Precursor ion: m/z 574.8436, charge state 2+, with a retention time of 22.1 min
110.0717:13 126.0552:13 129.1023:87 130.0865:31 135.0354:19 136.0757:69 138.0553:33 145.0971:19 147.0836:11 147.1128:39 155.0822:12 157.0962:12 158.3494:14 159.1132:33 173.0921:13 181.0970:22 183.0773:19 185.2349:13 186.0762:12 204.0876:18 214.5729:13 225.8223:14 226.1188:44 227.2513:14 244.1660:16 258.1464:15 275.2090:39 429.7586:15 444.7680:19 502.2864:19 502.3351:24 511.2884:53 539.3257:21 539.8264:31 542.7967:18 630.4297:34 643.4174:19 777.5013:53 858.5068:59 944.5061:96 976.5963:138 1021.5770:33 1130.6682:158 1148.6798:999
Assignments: 129.1023 y1-H2O | 130.0865 y1-NH3 | 145.0971 a2 | 147.1128 y1 | 155.0822 b2-H2O | 173.0921 b2 | 226.1188 b3-H2O | 275.2090 y2 | 444.7680 y7-NH3++ | 502.3351 y4 | 539.3257 y9++ | 630.4297 y5 | 777.5013 y6 | 976.5963 y8 | 1148.6798 precursor
Putative peptide: ATAQFKINKK
ID confidence: 99%
Next best: n/a
Modified residues: none
Formula: C52H89N15O14
Precursor error: +1.1 ppm
Explained intensity: 64%
Cleavages seen: 7 of 9
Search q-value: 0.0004
Measured neutral mass: 1147.673 Da
Residues the ladder does not order: A3-Q4, I7-N8

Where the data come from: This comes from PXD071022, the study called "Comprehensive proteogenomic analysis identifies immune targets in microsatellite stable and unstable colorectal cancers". In terms of species, the sample is from Homo sapiens. Experimental condition: material: primary tumor tissue (colon); clinical group: colorectal adenocarcinoma; extract: HLA class I peptides (W6/32 immunoprecipitation). Protease: none. MS/MS acquired on Orbitrap Ascend.